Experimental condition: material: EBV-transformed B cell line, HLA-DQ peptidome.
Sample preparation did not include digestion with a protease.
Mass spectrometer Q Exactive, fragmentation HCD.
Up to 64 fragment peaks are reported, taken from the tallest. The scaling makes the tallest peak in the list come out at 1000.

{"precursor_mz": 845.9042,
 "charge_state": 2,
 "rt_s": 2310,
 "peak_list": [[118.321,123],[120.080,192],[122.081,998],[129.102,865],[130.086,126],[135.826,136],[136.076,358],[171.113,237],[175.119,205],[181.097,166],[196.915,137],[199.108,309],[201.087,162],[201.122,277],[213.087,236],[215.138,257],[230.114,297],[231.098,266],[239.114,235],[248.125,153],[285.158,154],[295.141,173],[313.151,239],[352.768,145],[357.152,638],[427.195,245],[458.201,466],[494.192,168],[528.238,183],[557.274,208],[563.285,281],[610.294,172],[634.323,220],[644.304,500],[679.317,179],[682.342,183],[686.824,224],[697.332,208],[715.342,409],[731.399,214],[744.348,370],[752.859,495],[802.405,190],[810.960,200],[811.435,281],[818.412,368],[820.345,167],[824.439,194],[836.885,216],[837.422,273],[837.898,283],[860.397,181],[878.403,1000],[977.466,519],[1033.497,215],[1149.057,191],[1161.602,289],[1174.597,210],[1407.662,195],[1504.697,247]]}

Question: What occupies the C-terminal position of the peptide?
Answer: N, that is, asparagine.

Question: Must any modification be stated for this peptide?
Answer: Negative.

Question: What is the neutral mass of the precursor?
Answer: The neutral mass is 1689.794 Da, from (m/z − 1.00728) × 2.

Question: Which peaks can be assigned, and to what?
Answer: 136.08 [imm(Y)], 295.14 [internal PTN-H2O], 313.15 [internal PTN], 357.15 [y(3)], 427.20 [internal PTNN], 458.20 [y(4)], 557.27 [y(5)], 644.30 [y(6)], 697.33 [y(7)-H2O], 715.34 [y(7)], 744.35 [y(14)-NH3²⁺], 752.86 [y(14)²⁺], 860.40 [y(8)-H2O], 878.40 [y(8)], 977.47 [y(9)], 1407.66 [y(13)], 1504.70 [y(14)]

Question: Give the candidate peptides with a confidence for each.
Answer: VSPTNNTVYASVTHSN
Posterior probability: 0.99
Alternatives: nothing close

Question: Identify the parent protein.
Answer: SLAM family member 6 (SLAMF6, Q96DU3), residues 277 to 292.

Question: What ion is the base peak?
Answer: The ion y(8) accounts for m/z 878.403: the last 8 residues (YASVTHSN), charge 1+.

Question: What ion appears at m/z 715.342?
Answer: The annotation at m/z 715.342 is y(7), which stands for the last 7 residues (ASVTHSN), charge 1+.